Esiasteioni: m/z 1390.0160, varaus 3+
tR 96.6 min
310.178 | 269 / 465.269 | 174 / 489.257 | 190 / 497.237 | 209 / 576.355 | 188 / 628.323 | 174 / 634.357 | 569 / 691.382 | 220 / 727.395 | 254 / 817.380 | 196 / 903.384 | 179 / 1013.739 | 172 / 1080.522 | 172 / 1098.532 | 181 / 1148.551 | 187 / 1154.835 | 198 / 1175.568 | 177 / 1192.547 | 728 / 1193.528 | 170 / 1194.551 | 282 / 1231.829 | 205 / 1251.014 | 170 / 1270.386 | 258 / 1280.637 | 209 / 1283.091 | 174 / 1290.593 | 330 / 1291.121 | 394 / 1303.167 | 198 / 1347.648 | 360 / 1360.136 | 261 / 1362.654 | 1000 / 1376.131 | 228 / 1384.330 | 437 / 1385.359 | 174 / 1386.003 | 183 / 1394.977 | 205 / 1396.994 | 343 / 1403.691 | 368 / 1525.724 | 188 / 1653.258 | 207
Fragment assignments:
1362.654  y(12)
1192.547  y(10)
634.357  y(5)
1384.330  precursor-NH3+++
1403.691  b(24)++
1290.593  b(22)++
310.178  y(2)
727.395  b(7)
691.382  y(6)
628.323  b(6)
Possible sequences: {"IADISQVYTQNAEMRPLGC[Propionamide]C[Propionamide]MILIGIDEEQGPQVYK": "60%"}
Neutral mass: 4167.026 Da

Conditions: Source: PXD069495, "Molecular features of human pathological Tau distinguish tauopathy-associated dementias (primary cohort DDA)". Species sampled: Homo sapiens. The sample: material: cerebral cortex; clinical group: Alzheimer disease; extract: sarkosyl-insoluble fraction. Digestion of the proteins employed trypsin. For these measurements the instrument was timsTOF Pro.